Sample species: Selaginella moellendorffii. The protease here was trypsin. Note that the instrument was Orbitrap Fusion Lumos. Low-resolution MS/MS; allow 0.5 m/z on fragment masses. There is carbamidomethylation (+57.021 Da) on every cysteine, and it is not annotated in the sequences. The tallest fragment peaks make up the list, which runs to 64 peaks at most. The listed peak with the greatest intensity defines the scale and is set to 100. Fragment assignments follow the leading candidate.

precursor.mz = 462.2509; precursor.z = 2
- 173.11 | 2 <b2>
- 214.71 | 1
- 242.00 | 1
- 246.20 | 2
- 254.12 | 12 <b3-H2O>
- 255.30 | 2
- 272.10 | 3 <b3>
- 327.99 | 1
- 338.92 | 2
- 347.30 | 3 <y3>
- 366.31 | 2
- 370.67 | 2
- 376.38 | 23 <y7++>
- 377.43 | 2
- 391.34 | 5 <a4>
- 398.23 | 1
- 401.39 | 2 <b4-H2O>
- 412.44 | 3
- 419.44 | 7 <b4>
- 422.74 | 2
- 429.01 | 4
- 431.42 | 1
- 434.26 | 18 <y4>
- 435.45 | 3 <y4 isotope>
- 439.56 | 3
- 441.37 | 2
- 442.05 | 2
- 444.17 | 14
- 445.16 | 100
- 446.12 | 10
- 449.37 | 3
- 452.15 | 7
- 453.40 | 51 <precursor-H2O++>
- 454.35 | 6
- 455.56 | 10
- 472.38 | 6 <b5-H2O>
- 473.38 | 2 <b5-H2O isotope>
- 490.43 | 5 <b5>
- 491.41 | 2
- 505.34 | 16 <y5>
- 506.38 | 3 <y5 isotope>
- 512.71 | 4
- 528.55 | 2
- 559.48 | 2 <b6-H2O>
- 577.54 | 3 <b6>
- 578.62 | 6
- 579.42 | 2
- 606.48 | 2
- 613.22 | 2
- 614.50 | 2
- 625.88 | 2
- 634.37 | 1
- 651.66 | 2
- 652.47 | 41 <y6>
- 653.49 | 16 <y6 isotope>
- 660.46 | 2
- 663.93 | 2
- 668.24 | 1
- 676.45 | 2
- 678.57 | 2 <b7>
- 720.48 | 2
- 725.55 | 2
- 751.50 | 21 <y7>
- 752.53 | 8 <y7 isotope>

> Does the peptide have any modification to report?
No, there is none to report.

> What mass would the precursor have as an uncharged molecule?
922.487 Da, i.e. (m/z − 1.00728) × 2.

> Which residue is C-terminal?
Residue: arginine (R).

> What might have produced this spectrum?
ATVFASTAR
Assignment confidence: 0.99

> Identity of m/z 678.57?
Ion b7 is the peak at m/z 678.57: the first 7 residues (ATVFAST), charge 1+.